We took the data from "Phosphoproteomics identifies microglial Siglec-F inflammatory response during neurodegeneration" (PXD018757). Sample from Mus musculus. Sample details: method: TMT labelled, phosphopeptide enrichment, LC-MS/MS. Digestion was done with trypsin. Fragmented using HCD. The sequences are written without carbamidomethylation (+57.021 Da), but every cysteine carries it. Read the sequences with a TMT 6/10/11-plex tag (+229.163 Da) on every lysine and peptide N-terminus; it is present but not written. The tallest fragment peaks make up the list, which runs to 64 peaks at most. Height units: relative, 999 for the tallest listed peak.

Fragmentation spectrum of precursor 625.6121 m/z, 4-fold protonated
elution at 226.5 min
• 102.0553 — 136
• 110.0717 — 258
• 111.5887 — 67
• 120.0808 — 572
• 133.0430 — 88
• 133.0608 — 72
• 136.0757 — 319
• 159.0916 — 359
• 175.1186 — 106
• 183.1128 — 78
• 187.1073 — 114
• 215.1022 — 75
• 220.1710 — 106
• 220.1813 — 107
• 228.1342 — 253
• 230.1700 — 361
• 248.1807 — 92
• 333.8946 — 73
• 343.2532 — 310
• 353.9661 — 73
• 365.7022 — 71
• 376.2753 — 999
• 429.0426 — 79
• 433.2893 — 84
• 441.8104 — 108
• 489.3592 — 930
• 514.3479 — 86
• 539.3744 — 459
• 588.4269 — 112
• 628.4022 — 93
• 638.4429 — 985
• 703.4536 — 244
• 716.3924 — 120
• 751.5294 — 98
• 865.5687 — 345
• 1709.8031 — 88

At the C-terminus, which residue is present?
Lysine, written K.

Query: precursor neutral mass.
Taking the proton mass 1.00728 off the m/z and then multiplying by 4 gives 2498.419 Da.

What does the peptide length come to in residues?
Length: 19 residues.

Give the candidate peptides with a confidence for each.
  LPVVIGGLLDVDCSEDVIK, 99%

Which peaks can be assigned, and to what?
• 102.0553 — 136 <immonium E>
• 110.0717 — 258 <unknown>
• 111.5887 — 67 <unknown>
• 120.0808 — 572 <unknown>
• 133.0430 — 88 <immonium C(cam)>
• 133.0608 — 72 <unknown>
• 136.0757 — 319 <unknown>
• 159.0916 — 359 <unknown>
• 175.1186 — 106 <unknown>
• 183.1128 — 78 <unknown>
• 187.1073 — 114 <int(DV-CO)>
• 215.1022 — 75 <int(DV)>
• 220.1710 — 106 <unknown>
• 220.1813 — 107 <unknown>
• 228.1342 — 253 <int(IGG)>
• 230.1700 — 361 <whole tag>
• 248.1807 — 92 <unknown>
• 333.8946 — 73 <unknown>
• 343.2532 — 310 <b1>
• 353.9661 — 73 <unknown>
• 365.7022 — 71 <unknown>
• 376.2753 — 999 <y1>
• 429.0426 — 79 <unknown>
• 433.2893 — 84 <unknown>
• 441.8104 — 108 <unknown>
• 489.3592 — 930 <y2>
• 514.3479 — 86 <unknown>
• 539.3744 — 459 <b3>
• 588.4269 — 112 <y3>
• 628.4022 — 93 <unknown>
• 638.4429 — 985 <b4>
• 703.4536 — 244 <y4>
• 716.3924 — 120 <unknown>
• 751.5294 — 98 <b5>
• 865.5687 — 345 <b7>
• 1709.8031 — 88 <unknown>

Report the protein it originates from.
Clathrin heavy chain 1 (Cltc, Q68FD5), residues 812 to 830; the same sequence is also encoded elsewhere (other genes: 1).